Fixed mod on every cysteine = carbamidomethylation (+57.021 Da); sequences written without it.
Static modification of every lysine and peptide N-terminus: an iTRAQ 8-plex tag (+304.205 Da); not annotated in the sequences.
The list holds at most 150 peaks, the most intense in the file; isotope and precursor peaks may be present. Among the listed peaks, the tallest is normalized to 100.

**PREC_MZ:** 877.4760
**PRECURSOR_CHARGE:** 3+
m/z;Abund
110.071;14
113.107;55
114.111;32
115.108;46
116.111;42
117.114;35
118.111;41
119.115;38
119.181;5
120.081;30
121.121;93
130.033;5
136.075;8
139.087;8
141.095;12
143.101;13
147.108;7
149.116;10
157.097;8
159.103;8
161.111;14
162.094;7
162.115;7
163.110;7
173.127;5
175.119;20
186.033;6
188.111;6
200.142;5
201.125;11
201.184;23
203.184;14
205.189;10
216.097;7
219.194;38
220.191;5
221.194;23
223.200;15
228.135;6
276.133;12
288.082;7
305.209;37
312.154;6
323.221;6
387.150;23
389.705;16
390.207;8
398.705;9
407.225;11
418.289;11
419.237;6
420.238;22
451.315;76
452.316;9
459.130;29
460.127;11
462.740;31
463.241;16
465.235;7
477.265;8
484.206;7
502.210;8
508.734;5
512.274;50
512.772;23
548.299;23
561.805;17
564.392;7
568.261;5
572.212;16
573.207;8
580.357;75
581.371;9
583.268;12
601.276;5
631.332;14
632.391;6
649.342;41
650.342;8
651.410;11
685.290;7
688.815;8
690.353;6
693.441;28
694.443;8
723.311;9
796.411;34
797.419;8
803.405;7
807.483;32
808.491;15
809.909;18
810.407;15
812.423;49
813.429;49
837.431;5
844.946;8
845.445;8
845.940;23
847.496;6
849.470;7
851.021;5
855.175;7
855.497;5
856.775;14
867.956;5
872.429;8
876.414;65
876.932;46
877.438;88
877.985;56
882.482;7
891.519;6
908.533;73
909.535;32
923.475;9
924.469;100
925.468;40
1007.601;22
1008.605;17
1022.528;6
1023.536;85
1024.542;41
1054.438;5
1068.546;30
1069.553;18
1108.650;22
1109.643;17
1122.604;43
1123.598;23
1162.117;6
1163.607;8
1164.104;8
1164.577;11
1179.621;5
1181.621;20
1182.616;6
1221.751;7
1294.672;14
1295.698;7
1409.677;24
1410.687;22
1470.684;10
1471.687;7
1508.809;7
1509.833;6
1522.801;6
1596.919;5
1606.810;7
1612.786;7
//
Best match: N[Deamidated]GATFQVVGDDLTVTNIEK (almost certain, 99%)
Theoretical neutral mass: 2629.4060 Da; Precursor mass error: +0.1 ppm; Intensity explained: 50%; Source protein: phosphopyruvate hydratase (Q5WQL9); Protein positions: 294-312; Organism: Phaeodactylum tricornutum; Measured neutral mass: 2629.406 Da; Order taken from the database: none
Annotated peaks:
- 451.32: y1
- 580.36: y2
- 693.44: y3
- 807.48: y4
- 908.53: y5
- 1007.60: y6
- 1108.65: y7
- 1508.81: y11
- 420.24: b1
- 477.27: b2
- 548.30: b3
- 649.34: b4
- 796.41: b5
- 924.47: b6
- 1023.54: b7
- 1122.60: b8
- 1179.62: b9
- 1409.68: b11
- 631.33: b4-H2O
- 157.10: internal-VG
- 216.10: internal-TN
- 228.14: internal-QV
- 276.13: internal-FQ
- 288.08: internal-GDD
- 387.15: internal-VGDD
- 305.21: cleaved tag
- 113.11: reporter ion
- 114.11: reporter ion
- 115.11: reporter ion
- 116.11: reporter ion
- 117.11: reporter ion
- 118.11: reporter ion
- 119.12: reporter ion
- 121.12: reporter ion
- 452.32: y1 isotope
- 650.34: b4 isotope
- 694.44: y3 isotope
- 797.42: b5 isotope
- 808.49: y4 isotope
- 909.54: y5 isotope
- 925.47: b6 isotope
- 1008.61: y6 isotope
- 1024.54: b7 isotope
- 1123.60: b8 isotope
- 1410.69: b11 isotope

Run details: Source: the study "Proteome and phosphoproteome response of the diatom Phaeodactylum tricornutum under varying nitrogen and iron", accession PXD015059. Source species: Phaeodactylum tricornutum. Experimental condition: material: cells. The protease used was trypsin. Mass spectrometer: LTQ Orbitrap Velos.